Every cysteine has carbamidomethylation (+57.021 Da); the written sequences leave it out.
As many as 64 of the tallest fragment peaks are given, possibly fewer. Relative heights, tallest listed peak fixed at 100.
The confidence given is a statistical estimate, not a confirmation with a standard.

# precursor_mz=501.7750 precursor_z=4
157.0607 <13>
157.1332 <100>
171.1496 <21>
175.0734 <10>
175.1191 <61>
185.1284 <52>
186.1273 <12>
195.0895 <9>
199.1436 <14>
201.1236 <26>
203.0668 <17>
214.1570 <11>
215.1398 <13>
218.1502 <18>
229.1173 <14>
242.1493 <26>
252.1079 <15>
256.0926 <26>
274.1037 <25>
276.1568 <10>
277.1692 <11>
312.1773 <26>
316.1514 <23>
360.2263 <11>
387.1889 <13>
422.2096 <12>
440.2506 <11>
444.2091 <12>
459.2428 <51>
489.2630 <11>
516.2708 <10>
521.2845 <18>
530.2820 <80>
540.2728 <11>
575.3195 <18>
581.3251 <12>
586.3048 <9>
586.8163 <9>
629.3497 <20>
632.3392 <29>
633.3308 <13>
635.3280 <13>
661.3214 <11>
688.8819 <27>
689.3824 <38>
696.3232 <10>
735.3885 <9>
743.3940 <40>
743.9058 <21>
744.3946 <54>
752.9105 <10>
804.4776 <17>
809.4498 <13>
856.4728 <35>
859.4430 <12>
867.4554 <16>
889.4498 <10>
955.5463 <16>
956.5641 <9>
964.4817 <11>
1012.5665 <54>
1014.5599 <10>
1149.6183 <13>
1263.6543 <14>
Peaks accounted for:
157.1332	a2
530.2820	y4
175.1191	y1
744.3946	y14-NH3^2
1012.5665	y9
185.1284	b2
459.2428	y3
743.3940	y6
689.3824	y13^2 M+1
856.4728	y7
632.3392	y12^2
688.8819	y13^2
201.1236	internal DL-CO
312.1773	y2
256.0926	internal ASD-H2O
242.1493	internal LQ
274.1037	internal ASD
316.1514	internal SDL
629.3497	y5
575.3195	y10^2
203.0668	internal SD
955.5463	y8
252.1079	internal GGH
229.1173	internal DL
1263.6543	y12
1149.6183	y10
387.1889	b4
809.4498	y15^2
444.2091	internal SDLQ
752.9105	y14^2
516.2708	b11-H2O^2
195.0895	internal GH
Best hit: LASDLQLGGHGVINVAFHR
Confidence: 0.99
Chemical formula: C89H142N28O25 | Monoisotopic mass: 2003.0701 Da | Precursor error: +0.4 ppm | Matched intensity: 71% | From protein: Bifunctional protein: pyrimidine operon regulatory protein/uracil phosphoribosyltransferase (UPRTase) (pyrR, Q1LJR2) | Location: 48-66 | Neutral mass: 2003.071 Da | Order not shown by the fragments: L1-A2, S3-D4

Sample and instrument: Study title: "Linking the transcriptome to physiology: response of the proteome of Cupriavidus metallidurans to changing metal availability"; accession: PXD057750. The sample was prepared from Cupriavidus metallidurans CH34. The sample: medium: Tris-buffered mineral salt medium with sodium gluconate. The protein sample was treated with trypsin for digestion. The fragmentation method was HCD, and the measurements were made on Orbitrap Exploris 480.